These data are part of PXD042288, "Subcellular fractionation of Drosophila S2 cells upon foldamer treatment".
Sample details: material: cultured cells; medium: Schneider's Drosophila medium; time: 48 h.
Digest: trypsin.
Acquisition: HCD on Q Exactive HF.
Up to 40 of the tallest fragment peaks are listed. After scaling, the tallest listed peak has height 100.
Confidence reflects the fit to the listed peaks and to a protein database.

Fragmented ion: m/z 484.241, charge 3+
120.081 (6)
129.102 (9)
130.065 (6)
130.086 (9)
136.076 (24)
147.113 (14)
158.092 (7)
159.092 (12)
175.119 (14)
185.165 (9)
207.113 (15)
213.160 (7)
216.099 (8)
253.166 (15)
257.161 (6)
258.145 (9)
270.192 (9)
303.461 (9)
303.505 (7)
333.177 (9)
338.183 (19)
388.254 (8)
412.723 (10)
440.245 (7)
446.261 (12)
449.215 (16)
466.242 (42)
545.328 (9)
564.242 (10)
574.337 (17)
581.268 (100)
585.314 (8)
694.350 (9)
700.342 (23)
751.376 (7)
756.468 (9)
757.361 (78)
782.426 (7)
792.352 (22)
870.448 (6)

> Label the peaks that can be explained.
175.119 y1 | 338.183 y2 | 466.242 y3 | 581.268 y4 | 694.350 y5 | 751.376 y6 | 270.192 b2 | 585.314 b4 | 700.342 b5 | 757.361 b6 | 870.448 b7 | 158.092 y1-NH3 | 449.215 y3-NH3 | 564.242 y4-NH3 | 253.166 b2-NH3 | 136.076 Y immonium | 159.092 W immonium

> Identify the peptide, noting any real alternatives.
  IRWEDGLDQYR (0.99)

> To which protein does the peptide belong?
RE15281p (Papss-RD, C9QP52), residues 471 to 481; number of other genes with the same peptide: 1.